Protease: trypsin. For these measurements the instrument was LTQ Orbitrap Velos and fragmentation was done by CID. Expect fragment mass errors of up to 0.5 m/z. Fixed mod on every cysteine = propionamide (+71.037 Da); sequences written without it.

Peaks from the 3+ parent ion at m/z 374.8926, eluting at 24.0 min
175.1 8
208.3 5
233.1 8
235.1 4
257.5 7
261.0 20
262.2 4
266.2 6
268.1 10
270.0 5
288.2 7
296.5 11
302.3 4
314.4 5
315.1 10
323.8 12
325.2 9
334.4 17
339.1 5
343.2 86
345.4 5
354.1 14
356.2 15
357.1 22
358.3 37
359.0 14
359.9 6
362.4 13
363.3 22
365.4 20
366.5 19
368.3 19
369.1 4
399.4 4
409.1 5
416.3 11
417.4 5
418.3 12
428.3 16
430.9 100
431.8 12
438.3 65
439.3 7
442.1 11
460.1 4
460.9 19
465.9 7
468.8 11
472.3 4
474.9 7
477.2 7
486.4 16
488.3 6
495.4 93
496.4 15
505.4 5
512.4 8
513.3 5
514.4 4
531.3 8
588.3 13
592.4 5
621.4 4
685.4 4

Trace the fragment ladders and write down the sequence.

Precursor: m/z 374.8926; charge: 3+; neutral mass: 1121.656 Da.

Reading from the C-terminal end, the y series starts at water plus a proton (19.018):
y1 175.1: +156.1 = R
y2 288.2: +113.1 = L/I
y3 416.3: +128.1 = K/Q
y4 531.3: +115.0 = D
y5 588.3: +57.0 = G
y6 685.4: +97.1 = P
Beyond the last y ion, up to the whole peptide (MH+): 437.3 = a gap of unknown composition

b ladder (N-terminus first), start = proton (1.007):
b? 325.2: +324.2 = a gap of unknown composition
b? 438.3: +113.1 = L/I
b? 592.4: +154.1 = perhaps G + P (order unknown)

These steps get as far as (324.2 Da)LPGD(K/Q)LR, leaving the gaps open. Any L could be I.

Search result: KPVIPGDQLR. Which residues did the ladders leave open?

- KPV: calculated 324.216, observed 324.2
Calculated mass 1121.656 Da; observed 1121.656 Da.

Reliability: confident, 99%
Fragment ions: y(1) at 175.1, b(5)^2 at 268.1, y(2) at 288.2, b(3) at 325.2, y(6)^2 at 343.2, b(7)^2 at 354.1, y(3) at 416.3, b(8)^2 at 418.3, b(4) at 438.3, b(4) M+1 at 439.3, b(9)^2 at 474.9, y(4) at 531.3, y(5) at 588.3, b(6) at 592.4, y(6) at 685.4